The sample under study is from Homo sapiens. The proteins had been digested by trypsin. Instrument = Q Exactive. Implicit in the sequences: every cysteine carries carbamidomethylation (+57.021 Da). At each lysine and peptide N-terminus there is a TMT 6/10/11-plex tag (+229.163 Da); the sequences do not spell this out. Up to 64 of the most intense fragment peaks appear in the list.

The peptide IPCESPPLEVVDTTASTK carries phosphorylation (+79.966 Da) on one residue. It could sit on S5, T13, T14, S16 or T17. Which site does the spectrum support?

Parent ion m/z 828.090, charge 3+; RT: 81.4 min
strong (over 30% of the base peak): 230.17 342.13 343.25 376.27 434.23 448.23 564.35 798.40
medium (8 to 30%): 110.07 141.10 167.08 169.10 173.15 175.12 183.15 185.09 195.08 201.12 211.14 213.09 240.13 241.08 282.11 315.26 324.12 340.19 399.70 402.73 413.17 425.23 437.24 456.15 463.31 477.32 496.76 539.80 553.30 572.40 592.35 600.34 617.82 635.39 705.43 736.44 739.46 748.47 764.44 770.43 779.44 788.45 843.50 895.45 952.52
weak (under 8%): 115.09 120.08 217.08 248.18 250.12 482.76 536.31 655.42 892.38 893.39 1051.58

Agreement with y7 at 952.52 and y8 at 1051.58 is found for S5 but not for T13. What is seen for y5 at 736.44, y7 at 952.52 and y8 at 1051.58 fits S5 and does not fit T14. y3 at 564.35, y4 at 635.39 and y5 at 736.44 can be explained by S5 but not by S16. IPCES(+79.97)PPLEVVDTTASTK, with S5 as the site.

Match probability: 99%
Matched peaks: {"230.17": "cleaved tag", "315.26": "a1", "340.19": "int PLE", "343.25": "b1", "376.27": "y1", "437.24": "int PPLE", "477.32": "y2", "536.31": "int PPLEV", "564.35": "y3", "600.34": "b3", "635.39": "y4", "736.44": "y5", "798.40": "b5-H3PO4", "895.45": "b6-H3PO4", "952.52": "y7", "1051.58": "y8"}